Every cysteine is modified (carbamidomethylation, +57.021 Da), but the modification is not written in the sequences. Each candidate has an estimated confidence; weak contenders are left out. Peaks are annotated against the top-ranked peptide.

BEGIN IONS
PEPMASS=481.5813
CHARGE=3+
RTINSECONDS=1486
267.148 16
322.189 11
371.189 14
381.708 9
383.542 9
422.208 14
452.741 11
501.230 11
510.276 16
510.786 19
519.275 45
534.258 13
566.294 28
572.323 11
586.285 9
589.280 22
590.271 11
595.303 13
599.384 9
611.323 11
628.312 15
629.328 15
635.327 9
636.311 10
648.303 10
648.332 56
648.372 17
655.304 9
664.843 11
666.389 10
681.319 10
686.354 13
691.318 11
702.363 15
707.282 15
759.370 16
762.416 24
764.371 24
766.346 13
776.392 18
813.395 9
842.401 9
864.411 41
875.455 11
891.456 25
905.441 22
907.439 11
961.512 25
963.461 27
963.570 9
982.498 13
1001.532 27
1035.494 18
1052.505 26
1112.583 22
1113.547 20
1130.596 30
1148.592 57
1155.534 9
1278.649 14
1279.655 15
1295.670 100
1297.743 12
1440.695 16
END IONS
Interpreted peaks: 648.372: y5, 762.416: y6, 381.708: y6^2, 891.456: y7, 510.276: y8^2, 1148.592: y9, 1295.670: y10, 648.332: y10^2, 681.319: b5, 1001.532: y8-H2O, 1130.596: y9-H2O, 566.294: y9-NH3^2, 1278.649: y10-NH3, 905.441: b7-H2O, 1052.505: b8-H2O, 267.148: a2, 501.230: internal EKEN, 534.258: internal FEKE, 1279.655: y10-NH3+i
Suggested sequence: FFEKENKFEPK
P(correct): 99%
Calculated mass: 1441.7242 Da
Error: -1.5 ppm
Backbone bonds with an ion: 6 of 10
Measured neutral mass: 1441.722 Da
Order not fixed by the main ion series: K7-K11

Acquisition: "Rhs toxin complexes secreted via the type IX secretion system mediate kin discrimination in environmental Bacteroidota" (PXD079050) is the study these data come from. Sample origin: Chryseobacterium nematophagum. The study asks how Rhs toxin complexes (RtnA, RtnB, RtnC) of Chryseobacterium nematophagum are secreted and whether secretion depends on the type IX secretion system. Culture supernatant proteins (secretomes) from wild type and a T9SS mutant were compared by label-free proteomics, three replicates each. Experimental condition: material: culture supernatant (secreted proteins); time: overnight culture; extract: TCA precipitation. For digestion, trypsin was used. Instrument used: timsTOF HT.